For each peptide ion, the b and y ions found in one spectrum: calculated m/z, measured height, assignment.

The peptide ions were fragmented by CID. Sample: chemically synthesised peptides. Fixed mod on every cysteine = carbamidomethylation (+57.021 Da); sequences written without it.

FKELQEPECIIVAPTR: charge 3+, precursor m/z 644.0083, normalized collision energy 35
543.325=1.000 (y5)
694.350=0.743 (b11++)
444.257=0.460 (y4)
656.409=0.412 (y6)
743.884=0.348 (b12++)
373.219=0.281 (y3)
779.403=0.231 (b13++)
775.398=0.165 (b6)
578.313=0.164 (y10++)
581.266=0.093 (b9++)
769.493=0.068 (y7)
1274.609=0.047 (b10)
328.708=0.046 (y6++)
276.167=0.044 (y2)
276.171=0.044 (b2)
637.808=0.041 (b10++)
501.251=0.037 (b8++)
1001.494=0.032 (b8)
827.927=0.031 (y14++)
827.929=0.031 (b14++)
465.266=0.028 (y8++)
518.297=0.026 (b4)
1161.525=0.025 (b9)
929.524=0.023 (y8)
872.451=0.020 (b7)
706.864=0.015 (y12++)
385.250=0.014 (y7++)
763.406=0.010 (y13++)
436.729=0.010 (b7++)
388.203=0.008 (b6++)
878.453=0.007 (b15++)
405.213=0.006 (b3)
1387.693=0.006 (b11)
529.787=0.005 (y9++)
646.356=0.005 (b5)
187.113=0.004 (y3++)
1058.566=0.004 (y9)
272.166=0.002 (y5++)
1155.619=0.002 (y10)
1284.662=0.002 (y11)
259.652=0.001 (b4++)

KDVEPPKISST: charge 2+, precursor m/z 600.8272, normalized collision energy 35
729.414=1.000 (y7)
472.240=0.334 (b4)
1072.552=0.209 (y10)
454.266=0.208 (b8++)
957.525=0.107 (y9)
244.129=0.098 (b2)
541.298=0.093 (b10++)
907.525=0.091 (b8)
794.441=0.089 (b7)
569.293=0.056 (b5)
343.198=0.052 (b3)
632.361=0.049 (y6)
858.457=0.041 (y8)
994.557=0.037 (b9)
497.782=0.033 (b9++)
535.309=0.024 (y5)
666.346=0.017 (b6)
407.214=0.014 (y4)
294.130=0.012 (y3)
207.098=0.012 (y2)
365.211=0.010 (y7++)
536.780=0.006 (y10++)
1081.589=0.006 (b10)
397.724=0.005 (b7++)
479.266=0.003 (y9++)
333.676=0.002 (b6++)
268.158=0.001 (y5++)
285.150=0.001 (b5++)

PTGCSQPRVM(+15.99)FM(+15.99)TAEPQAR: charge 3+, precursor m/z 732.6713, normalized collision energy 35
783.382=1.000 (y13++)
999.453=0.990 (y17++)
471.267=0.473 (y4)
890.927=0.423 (y15++)
1049.977=0.366 (y18++)
712.810=0.177 (b12++)
970.942=0.166 (y16++)
631.250=0.163 (b6)
671.347=0.161 (y6)
772.395=0.154 (y7)
863.373=0.148 (b15++)
847.411=0.135 (y14++)
600.310=0.108 (y5)
639.292=0.082 (b11++)
416.160=0.075 (b4)
798.852=0.065 (b14++)
565.758=0.055 (b10++)
503.192=0.041 (b5)
1011.448=0.038 (b18++)
884.404=0.036 (b8)
656.805=0.036 (y11++)
1130.508=0.035 (b10)
492.240=0.033 (b9++)
919.430=0.031 (y8)
256.129=0.029 (b3)
983.473=0.025 (b9)
442.706=0.024 (b8++)
1066.499=0.022 (y9)
607.271=0.022 (y10++)
374.215=0.019 (y3)
763.333=0.018 (b13++)
460.219=0.018 (y8++)
1277.577=0.016 (b11)
1213.534=0.015 (y10)
336.177=0.015 (y6++)
236.137=0.015 (y4++)
246.156=0.011 (y2)
1312.602=0.007 (y11)
728.303=0.004 (b7)
1424.612=0.004 (b12)
1725.739=0.001 (b15)
1596.697=0.001 (b14)

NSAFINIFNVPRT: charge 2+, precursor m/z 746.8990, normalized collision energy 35
373.219=1.000 (y3)
1120.579=0.859 (b10)
960.526=0.498 (y8)
733.399=0.337 (y6)
1073.610=0.267 (y9)
472.288=0.237 (y4)
586.331=0.232 (y5)
687.370=0.208 (b12++)
1220.679=0.154 (y10)
760.399=0.135 (b7)
846.483=0.116 (y7)
420.188=0.106 (b4)
1021.510=0.099 (b9)
533.272=0.098 (b5)
907.467=0.081 (b8)
273.119=0.078 (b3)
646.362=0.047 (y11++)
647.315=0.044 (b6)
610.843=0.028 (y10++)
1291.716=0.026 (y11)
276.167=0.015 (y2)
1217.631=0.014 (b11)
689.878=0.013 (y12++)
537.309=0.008 (y9++)
480.767=0.002 (y8++)
367.203=0.001 (y6++)
202.082=0.001 (b2)

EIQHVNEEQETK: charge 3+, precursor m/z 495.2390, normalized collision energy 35
557.262=1.000 (y9++)
505.262=0.832 (y4)
634.304=0.590 (y5)
763.347=0.459 (y6)
439.199=0.400 (y7++)
621.291=0.381 (y10++)
382.177=0.241 (y6++)
377.203=0.231 (y3)
488.733=0.195 (y8++)
248.160=0.186 (y2)
317.656=0.103 (y5++)
253.134=0.078 (y4++)
147.113=0.055 (y1)
877.390=0.047 (y7)
618.778=0.032 (b10++)
361.185=0.028 (b6++)
243.134=0.020 (b2)
490.228=0.018 (b8++)
425.706=0.017 (b7++)
508.251=0.010 (b4)
607.320=0.008 (b5)
554.257=0.005 (b9++)
721.363=0.004 (b6)
850.405=0.004 (b7)
371.193=0.004 (b3)
677.833=0.004 (y11++)
1107.506=0.002 (b9)
976.458=0.001 (y8)
979.448=0.001 (b8)
669.302=0.001 (b11++)

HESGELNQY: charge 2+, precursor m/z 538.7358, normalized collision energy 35
448.199=1.000 (b8++)
895.390=0.798 (b8)
653.289=0.509 (b6)
767.332=0.402 (b7)
182.081=0.245 (y1)
424.183=0.225 (y3)
310.140=0.186 (y2)
384.170=0.156 (b7++)
327.148=0.123 (b6++)
267.109=0.058 (b2)
411.162=0.025 (b4)
354.141=0.024 (b3)
810.363=0.012 (y7)
723.331=0.011 (y6)
666.309=0.006 (y5)
540.205=0.004 (b5)
270.606=0.002 (b5++)

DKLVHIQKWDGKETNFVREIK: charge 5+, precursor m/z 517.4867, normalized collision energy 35
440.907=1.000 (b11+++)
440.914=1.000 (y11+++)
632.346=0.464 (b10++)
632.356=0.464 (y10++)
568.309=0.180 (y9++)
260.197=0.131 (y2)
479.256=0.102 (y12+++)
664.362=0.090 (y16+++)
593.341=0.082 (b5)
660.857=0.078 (b11++)
660.867=0.078 (y11++)
583.981=0.068 (y14+++)
483.605=0.062 (b12+++)
647.339=0.061 (b16+++)
481.793=0.052 (b8++)
710.048=0.047 (y17+++)
421.900=0.045 (b10+++)
421.907=0.045 (y10+++)
541.283=0.043 (y13+++)
453.264=0.031 (y7++)
560.302=0.031 (b14+++)
718.381=0.030 (y12++)
775.410=0.030 (b19+++)
545.341=0.030 (y4)
644.409=0.029 (y5)
598.316=0.029 (b15+++)
626.667=0.028 (y15+++)
811.420=0.028 (y13++)
456.282=0.027 (b4)
357.213=0.025 (b3)
389.239=0.022 (y3)
706.425=0.022 (b6)
244.129=0.019 (b2)
297.174=0.017 (b5++)
875.468=0.017 (y14++)
680.362=0.014 (b17+++)
353.716=0.014 (b6++)
834.483=0.011 (b7)
905.520=0.011 (y7)
791.477=0.011 (y6)
383.557=0.011 (b9+++)
396.242=0.010 (y6++)
198.452=0.008 (b5+++)
379.208=0.008 (y9+++)
336.194=0.007 (y8+++)
813.104=0.005 (b20+++)
147.113=0.005 (y1)
823.464=0.005 (y20+++)
789.425=0.005 (b13++)
195.123=0.004 (y3++)
273.174=0.004 (y4++)
278.833=0.003 (b7+++)
1006.568=0.002 (y8)
264.497=0.001 (y6+++)
236.146=0.001 (b6+++)
179.110=0.001 (b3++)
939.497=0.001 (y15++)
970.505=0.001 (b16++)
1162.611=0.001 (b19++)
1263.684=0.001 (b10)
1263.706=0.001 (y10)
1135.611=0.001 (y9)
1114.103=0.001 (y18++)
1148.657=0.001 (b9)
1064.568=0.001 (y17++)
996.039=0.001 (y16++)
962.578=0.001 (b8)

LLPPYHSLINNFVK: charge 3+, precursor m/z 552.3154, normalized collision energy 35
227.175=1.000 (b2)
666.359=0.160 (y11++)
721.403=0.123 (b6)
461.263=0.037 (b8++)
734.420=0.028 (y6)
404.721=0.028 (b7++)
324.228=0.024 (b3)
754.917=0.015 (b13++)
367.713=0.014 (y6++)
467.771=0.012 (y8++)
393.250=0.011 (y3)
621.336=0.010 (y5)
424.255=0.010 (y7++)
934.536=0.010 (y8)
507.293=0.007 (y4)
421.281=0.005 (b4)
847.504=0.002 (y7)
311.171=0.002 (y5++)
808.435=0.002 (b7)

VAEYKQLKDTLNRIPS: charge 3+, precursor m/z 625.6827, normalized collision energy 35
836.973=1.000 (b14++)
852.968=0.586 (y14++)
788.446=0.369 (y13++)
586.331=0.269 (y5)
888.486=0.232 (y15++)
915.489=0.209 (y8)
800.462=0.190 (y7)
538.293=0.152 (b9++)
706.915=0.145 (y12++)
203.103=0.124 (y2)
780.431=0.111 (b13++)
699.415=0.100 (y6)
832.456=0.097 (b7)
522.296=0.075 (y9++)
591.314=0.075 (b5)
645.359=0.050 (b11++)
300.155=0.048 (b3)
642.867=0.044 (y11++)
588.817=0.043 (b10++)
480.779=0.043 (b8++)
472.288=0.035 (y4)
960.551=0.035 (b8)
463.219=0.031 (b4)
578.838=0.026 (y10++)
719.372=0.024 (b6)
702.380=0.024 (b12++)
458.248=0.023 (y8++)
1043.584=0.014 (y9)
316.187=0.013 (y3)
885.499=0.010 (b15++)
1075.578=0.008 (b9)
1156.668=0.007 (y10)
350.211=0.005 (y6++)
296.160=0.003 (b5++)
360.190=0.003 (b6++)
1284.727=0.003 (y11)
416.732=0.002 (b7++)
1403.753=0.001 (b12)
1289.710=0.001 (b11)